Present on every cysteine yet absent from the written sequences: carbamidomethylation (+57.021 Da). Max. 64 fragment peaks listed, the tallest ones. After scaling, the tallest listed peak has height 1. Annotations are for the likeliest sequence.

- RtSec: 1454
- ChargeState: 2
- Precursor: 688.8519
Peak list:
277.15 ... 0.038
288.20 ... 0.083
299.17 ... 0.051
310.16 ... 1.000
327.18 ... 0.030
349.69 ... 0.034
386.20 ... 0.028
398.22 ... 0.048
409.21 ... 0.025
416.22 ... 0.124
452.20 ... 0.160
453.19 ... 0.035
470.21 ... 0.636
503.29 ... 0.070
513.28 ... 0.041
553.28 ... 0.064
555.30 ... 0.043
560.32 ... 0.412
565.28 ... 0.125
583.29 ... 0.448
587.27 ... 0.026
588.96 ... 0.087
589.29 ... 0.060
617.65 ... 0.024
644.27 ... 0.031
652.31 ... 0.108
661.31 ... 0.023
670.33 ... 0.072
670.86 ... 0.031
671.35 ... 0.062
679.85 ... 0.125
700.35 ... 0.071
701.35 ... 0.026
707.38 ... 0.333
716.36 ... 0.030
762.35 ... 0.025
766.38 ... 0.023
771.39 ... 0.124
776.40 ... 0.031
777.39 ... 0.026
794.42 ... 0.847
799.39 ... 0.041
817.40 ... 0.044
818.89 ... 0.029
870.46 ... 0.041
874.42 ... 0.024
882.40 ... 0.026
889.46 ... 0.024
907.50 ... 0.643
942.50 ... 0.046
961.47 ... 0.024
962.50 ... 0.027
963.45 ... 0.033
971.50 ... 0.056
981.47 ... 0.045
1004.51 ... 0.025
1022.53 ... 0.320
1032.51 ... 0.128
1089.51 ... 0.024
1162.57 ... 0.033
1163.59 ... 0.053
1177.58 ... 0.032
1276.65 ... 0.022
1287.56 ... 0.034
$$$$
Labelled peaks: 288.20: y2 +IR; 503.29: y4 +SQ; 560.32: y5 +G; 707.38: y6 +F; 794.42: y7 +S; 907.50: y8 +I; 1022.53: y9 +D; 470.21: b2 +K[Biotin]D; 583.29: b3 +I; 670.33: b4 +S; 874.42: b6 +FG; 1089.51: b8 +SQ; 776.40: y7-H2O; 777.39: y7-NH3; 1004.51: y9-H2O; 452.20: b2-H2O; 565.28: b3-H2O; 652.31: b4-H2O; 799.39: b5-H2O; 327.18: a1; 555.30: a3; 679.85: precursor-H2O++; 386.20: int. GSQI
Assignment: K[Biotin]DISFGSQIR
Confidence in the match: very likely
Formula: C60H97N17O18S
Theoretical neutral mass: 1375.6918 Da
Precursor mass error: -1.9 ppm
Intensity explained: 62%
Backbone bonds with an ion: 7 of 9
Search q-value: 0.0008
Neutral mass: 1375.689 Da
Order taken from the database: S7-Q8, I9-R10

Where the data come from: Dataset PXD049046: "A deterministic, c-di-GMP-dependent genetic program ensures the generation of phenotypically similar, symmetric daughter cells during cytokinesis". This sample is of Myxococcus xanthus origin. Sample conditions: material: cells; treatment: biotin 100 µM and cephalexin 35 µg/ml; time: 4 h; medium: 1% CTT liquid medium; extract: streptavidin enrichment of biotinylated proteins, on-bead tryptic digest. The protease used was trypsin. The peptide ions were fragmented by HCD; the mass spectrometer was Orbitrap Exploris 480.